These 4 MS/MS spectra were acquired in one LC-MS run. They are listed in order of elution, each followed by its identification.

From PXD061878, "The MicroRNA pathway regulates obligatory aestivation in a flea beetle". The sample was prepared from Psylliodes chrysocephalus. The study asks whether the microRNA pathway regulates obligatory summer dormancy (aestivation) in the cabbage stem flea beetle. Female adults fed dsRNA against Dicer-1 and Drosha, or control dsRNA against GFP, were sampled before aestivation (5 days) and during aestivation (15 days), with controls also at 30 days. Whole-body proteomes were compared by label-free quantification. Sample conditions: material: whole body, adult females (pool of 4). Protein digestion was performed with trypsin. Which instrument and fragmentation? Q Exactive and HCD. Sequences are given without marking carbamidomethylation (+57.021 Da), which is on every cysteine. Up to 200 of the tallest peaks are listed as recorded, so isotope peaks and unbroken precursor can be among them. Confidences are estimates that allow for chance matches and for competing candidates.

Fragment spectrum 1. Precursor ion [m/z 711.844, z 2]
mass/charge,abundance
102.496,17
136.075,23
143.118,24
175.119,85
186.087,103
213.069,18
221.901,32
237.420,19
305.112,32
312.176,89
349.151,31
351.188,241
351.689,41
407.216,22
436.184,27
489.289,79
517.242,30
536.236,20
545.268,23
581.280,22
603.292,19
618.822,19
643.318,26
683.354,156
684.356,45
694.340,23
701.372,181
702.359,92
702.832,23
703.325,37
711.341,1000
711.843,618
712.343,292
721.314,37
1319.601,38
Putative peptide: GQYSVADPDGTRR isolated at M+1 [99%]
Fragment matches:
m/z 136.075: imm(Y)
m/z 175.119: y1
m/z 186.087: b2
m/z 349.151: b3
m/z 351.188: y6++
m/z 351.689: y6++ M+1
m/z 436.184: b4
m/z 489.289: y4
m/z 517.242: b5-H2O
m/z 683.354: y6-H2O
m/z 684.356: y6-H2O M+1
m/z 701.372: y6
m/z 702.832: parent-NH3++
m/z 711.341: parent++
m/z 711.843: parent++ M+1
m/z 712.343: parent++ M+2
m/z 721.314: b7

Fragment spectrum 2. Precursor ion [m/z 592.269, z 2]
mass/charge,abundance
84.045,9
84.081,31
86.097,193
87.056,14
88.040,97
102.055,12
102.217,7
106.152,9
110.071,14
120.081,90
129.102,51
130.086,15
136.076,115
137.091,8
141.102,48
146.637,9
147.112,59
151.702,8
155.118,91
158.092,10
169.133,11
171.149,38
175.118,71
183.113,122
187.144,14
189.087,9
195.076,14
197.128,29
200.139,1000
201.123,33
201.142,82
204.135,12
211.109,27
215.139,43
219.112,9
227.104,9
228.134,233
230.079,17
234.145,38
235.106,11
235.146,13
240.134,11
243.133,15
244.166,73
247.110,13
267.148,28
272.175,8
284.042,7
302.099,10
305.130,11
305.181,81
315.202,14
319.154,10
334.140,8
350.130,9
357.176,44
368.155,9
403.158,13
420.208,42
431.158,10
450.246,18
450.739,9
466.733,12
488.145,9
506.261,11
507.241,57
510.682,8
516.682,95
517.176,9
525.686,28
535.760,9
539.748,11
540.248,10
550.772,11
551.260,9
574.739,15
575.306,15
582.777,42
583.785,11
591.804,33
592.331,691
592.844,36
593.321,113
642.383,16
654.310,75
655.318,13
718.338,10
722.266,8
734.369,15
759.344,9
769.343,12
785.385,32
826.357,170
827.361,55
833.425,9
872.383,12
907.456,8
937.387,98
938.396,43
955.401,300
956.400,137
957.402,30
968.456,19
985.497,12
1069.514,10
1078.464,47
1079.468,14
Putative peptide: NIEGDFSDASK isolated at M+1 [99%]
Fragment matches:
m/z 84.045: imm(E-H2O)
m/z 84.081: imm(K-NH3)
m/z 86.097: imm(L/I)
m/z 87.056: a1
m/z 88.040: imm(D)
m/z 102.055: imm(E)
m/z 120.081: imm(F)
m/z 129.102: y1-H2O
m/z 130.086: y1-NH3
m/z 147.112: y1
m/z 200.139: a2
m/z 201.142: a2 M+1
m/z 211.109: b2-NH3
m/z 215.139: int IE-CO
m/z 228.134: b2
m/z 234.145: y2
m/z 235.106: int FS
m/z 243.133: int IE
m/z 302.099: int EGD
m/z 305.181: y3
m/z 357.176: b3
m/z 420.208: y4
m/z 507.241: y5
m/z 654.310: y6
m/z 655.318: y6 M+1
m/z 769.343: y7
m/z 826.357: y8
m/z 827.361: y8 M+1
m/z 937.387: y9-H2O
m/z 938.396: y9-H2O M+1
m/z 955.401: y9
m/z 956.400: y9 M+1
m/z 957.402: y9 M+2

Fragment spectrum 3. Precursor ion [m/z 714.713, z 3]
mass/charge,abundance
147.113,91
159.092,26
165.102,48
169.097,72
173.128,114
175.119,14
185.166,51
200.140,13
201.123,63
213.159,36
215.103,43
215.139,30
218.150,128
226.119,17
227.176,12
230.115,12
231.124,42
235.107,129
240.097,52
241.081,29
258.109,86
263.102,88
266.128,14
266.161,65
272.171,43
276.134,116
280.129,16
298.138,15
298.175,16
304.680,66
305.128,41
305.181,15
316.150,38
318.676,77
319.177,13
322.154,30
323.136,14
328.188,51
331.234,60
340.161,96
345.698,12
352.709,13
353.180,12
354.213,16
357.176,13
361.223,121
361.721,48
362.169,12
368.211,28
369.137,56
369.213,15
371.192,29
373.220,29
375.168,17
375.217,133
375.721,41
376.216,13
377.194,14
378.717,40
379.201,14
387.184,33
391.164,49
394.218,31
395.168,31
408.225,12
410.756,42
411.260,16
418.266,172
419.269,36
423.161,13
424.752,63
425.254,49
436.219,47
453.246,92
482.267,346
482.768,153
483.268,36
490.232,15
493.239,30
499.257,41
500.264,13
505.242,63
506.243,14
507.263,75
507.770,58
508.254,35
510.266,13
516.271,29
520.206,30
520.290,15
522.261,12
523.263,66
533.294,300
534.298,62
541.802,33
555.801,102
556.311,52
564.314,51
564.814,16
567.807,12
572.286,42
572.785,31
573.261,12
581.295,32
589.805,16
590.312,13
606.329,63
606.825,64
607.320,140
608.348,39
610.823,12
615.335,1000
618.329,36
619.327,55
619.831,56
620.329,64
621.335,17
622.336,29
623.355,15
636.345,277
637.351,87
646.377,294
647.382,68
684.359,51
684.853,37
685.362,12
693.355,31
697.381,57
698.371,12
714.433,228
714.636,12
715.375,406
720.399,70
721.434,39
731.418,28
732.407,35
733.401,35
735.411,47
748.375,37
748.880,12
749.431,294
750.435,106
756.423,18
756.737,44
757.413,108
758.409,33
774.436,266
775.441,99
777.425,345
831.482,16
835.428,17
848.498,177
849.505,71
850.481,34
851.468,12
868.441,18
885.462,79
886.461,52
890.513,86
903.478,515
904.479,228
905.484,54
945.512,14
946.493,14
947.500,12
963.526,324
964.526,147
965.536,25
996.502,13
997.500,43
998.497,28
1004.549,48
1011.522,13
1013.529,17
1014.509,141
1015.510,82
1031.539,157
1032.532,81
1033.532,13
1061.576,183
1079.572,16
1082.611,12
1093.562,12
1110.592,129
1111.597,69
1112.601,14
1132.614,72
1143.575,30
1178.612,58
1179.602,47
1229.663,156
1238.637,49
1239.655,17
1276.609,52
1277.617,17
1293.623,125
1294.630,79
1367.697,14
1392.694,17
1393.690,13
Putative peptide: KHQEIIVDFQEQIDSLAK isolated at M+1 [99%]
Fragment matches:
m/z 147.113: y1
m/z 185.166: int IV-CO
m/z 200.140: y2-H2O
m/z 201.123: y2-NH3
m/z 213.159: int IV
m/z 215.103: int VD
m/z 218.150: y2
m/z 227.176: int II
m/z 230.115: int QE-CO
m/z 235.107: int DF-CO
m/z 240.097: int QE-H2O
m/z 258.109: int QE
m/z 263.102: int DF
m/z 266.161: b2
m/z 276.134: int FQ
m/z 298.138: int IDS-H2O
m/z 316.150: int IDS
m/z 318.676: b5++
m/z 319.177: b5++ M+1
m/z 328.188: int IVD
m/z 331.234: y3
m/z 353.180: int QEI-H2O
m/z 357.176: int QID
m/z 362.169: int VDF
m/z 371.192: int QEI
m/z 375.217: b6++
m/z 375.721: b6++ M+1
m/z 377.194: b3-NH3
m/z 378.717: y7-H2O++
m/z 391.164: int DFQ
m/z 394.218: b3
m/z 395.168: int HQE
m/z 418.266: y4
m/z 419.269: y4 M+1
m/z 424.752: b7++
m/z 425.254: b7++ M+1
m/z 482.267: b8++
m/z 482.768: b8++ M+1
m/z 483.268: b8++ M+2
m/z 490.232: int VDFQ
m/z 507.263: y9-H2O++
m/z 507.770: y9-H2O++ M+1
m/z 508.254: int HQEI
m/z 516.271: y9++
m/z 520.206: int DFQE
m/z 523.263: b4
m/z 533.294: y5
m/z 534.298: y5 M+1
m/z 555.801: b9++
m/z 581.295: y10-NH3++
m/z 589.805: y10++
m/z 590.312: y10++ M+1
m/z 608.348: a5
m/z 610.823: b10-H2O++
m/z 618.329: b5-H2O
m/z 619.327: b5-H2O M+1
m/z 619.831: b10++
m/z 620.329: b10++ M+1
m/z 636.345: b5
m/z 637.351: b5 M+1
m/z 646.377: y6
m/z 647.382: y6 M+1
m/z 684.359: b11++
m/z 721.434: a6
m/z 731.418: b6-H2O
m/z 732.407: b6-NH3
m/z 748.375: b12++
m/z 748.880: b12++ M+1
m/z 749.431: b6
m/z 750.435: b6 M+1
m/z 756.423: y7-H2O
m/z 757.413: y7-NH3
m/z 774.436: y7
m/z 775.441: y7 M+1
m/z 848.498: b7
m/z 849.505: b7 M+1
m/z 885.462: y8-H2O
m/z 886.461: y8-H2O M+1
m/z 903.478: y8
m/z 904.479: y8 M+1
m/z 905.484: y8 M+2
m/z 945.512: b8-H2O
m/z 946.493: b8-NH3
m/z 947.500: b8-NH3 M+1
m/z 963.526: b8
m/z 964.526: b8 M+1
m/z 965.536: b8 M+2
m/z 1013.529: y9-H2O
m/z 1014.509: y9-NH3
m/z 1015.510: y9-NH3 M+1
m/z 1031.539: y9
m/z 1093.562: b9-NH3
m/z 1110.592: b9
m/z 1111.597: b9 M+1
m/z 1112.601: b9 M+2
m/z 1178.612: y10
m/z 1276.609: y11-NH3
m/z 1277.617: y11-NH3 M+1
m/z 1293.623: y11
m/z 1294.630: y11 M+1
m/z 1367.697: b11
m/z 1392.694: y12
m/z 1393.690: y12 M+1

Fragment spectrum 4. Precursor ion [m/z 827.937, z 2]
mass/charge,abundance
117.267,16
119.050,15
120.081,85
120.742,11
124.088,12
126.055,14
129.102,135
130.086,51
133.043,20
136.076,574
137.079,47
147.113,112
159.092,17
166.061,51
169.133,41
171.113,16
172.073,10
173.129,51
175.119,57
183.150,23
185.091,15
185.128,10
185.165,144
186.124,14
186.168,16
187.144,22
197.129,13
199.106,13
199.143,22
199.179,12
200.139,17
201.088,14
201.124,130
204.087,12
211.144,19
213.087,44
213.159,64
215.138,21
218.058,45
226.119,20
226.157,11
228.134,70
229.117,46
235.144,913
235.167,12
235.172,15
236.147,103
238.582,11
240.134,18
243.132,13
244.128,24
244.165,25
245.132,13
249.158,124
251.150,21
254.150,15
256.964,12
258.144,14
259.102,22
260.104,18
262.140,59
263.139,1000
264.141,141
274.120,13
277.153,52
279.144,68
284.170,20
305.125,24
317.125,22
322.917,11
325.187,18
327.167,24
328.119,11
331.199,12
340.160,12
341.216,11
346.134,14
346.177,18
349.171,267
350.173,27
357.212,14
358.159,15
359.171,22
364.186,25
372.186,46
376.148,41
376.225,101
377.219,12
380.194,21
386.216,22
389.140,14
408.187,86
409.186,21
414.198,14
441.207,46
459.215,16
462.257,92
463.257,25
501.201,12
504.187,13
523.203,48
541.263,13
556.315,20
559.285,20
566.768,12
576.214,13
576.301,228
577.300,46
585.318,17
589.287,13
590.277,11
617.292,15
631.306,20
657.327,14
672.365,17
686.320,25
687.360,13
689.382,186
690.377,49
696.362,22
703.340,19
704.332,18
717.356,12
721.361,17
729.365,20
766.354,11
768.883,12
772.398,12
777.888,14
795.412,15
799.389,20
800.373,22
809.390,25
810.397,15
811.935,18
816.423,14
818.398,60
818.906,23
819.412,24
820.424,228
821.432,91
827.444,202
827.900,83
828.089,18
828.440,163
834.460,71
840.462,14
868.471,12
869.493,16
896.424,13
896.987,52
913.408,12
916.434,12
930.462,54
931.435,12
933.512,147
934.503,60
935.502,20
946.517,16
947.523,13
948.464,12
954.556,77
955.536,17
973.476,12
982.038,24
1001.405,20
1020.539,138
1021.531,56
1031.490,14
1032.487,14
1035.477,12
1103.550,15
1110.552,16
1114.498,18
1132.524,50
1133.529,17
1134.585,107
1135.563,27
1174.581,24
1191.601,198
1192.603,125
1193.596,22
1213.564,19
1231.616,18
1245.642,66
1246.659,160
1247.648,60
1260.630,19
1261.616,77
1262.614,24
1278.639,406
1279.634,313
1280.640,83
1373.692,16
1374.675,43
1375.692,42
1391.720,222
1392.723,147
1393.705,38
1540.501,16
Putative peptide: VYLSGNSLMLNISDK isolated at M+1 [90%]
Fragment matches:
m/z 129.102: y1-H2O
m/z 130.086: y1-NH3
m/z 136.076: imm(Y)
m/z 137.079: imm(Y) M+1
m/z 147.113: y1
m/z 172.073: int GN
m/z 173.129: int LS-CO
m/z 200.139: int LN-CO
m/z 201.124: int LS
m/z 228.134: int LN
m/z 235.144: a2
m/z 236.147: a2 M+1
m/z 240.134: int LSG-H2O
m/z 244.128: y2-H2O
m/z 245.132: int LM
m/z 249.158: int YL-CO
m/z 258.144: int LSG
m/z 259.102: int SGN
m/z 262.140: y2
m/z 263.139: b2
m/z 264.141: b2 M+1
m/z 277.153: int YL
m/z 341.216: int LNI
m/z 346.134: int SGNS
m/z 346.177: int YLS-H2O
m/z 349.171: y3
m/z 350.173: y3 M+1
m/z 364.186: int YLS
m/z 372.186: int LSGN
m/z 376.225: b3
m/z 462.257: y4
m/z 463.257: y4 M+1
m/z 559.285: y10-NH3++
m/z 576.301: y5
m/z 577.300: y5 M+1
m/z 617.292: b6-NH3
m/z 631.306: y12-NH3++
m/z 687.360: y13-H2O++
m/z 689.382: y6
m/z 696.362: y13++
m/z 703.340: b7-H2O
m/z 704.332: b7-NH3
m/z 768.883: y14-H2O++
m/z 777.888: y14++
m/z 816.423: b8-H2O
m/z 820.424: y7
m/z 821.432: y7 M+1
m/z 933.512: y8
m/z 1020.539: y9
m/z 1134.585: y10
m/z 1174.581: b11-H2O
m/z 1191.601: y11
m/z 1192.603: y11 M+1
m/z 1260.630: y12-H2O
m/z 1261.616: y12-NH3
m/z 1262.614: y12-NH3 M+1
m/z 1278.639: y12
m/z 1279.634: y12 M+1
m/z 1280.640: y12 M+2
m/z 1391.720: y13
m/z 1392.723: y13 M+1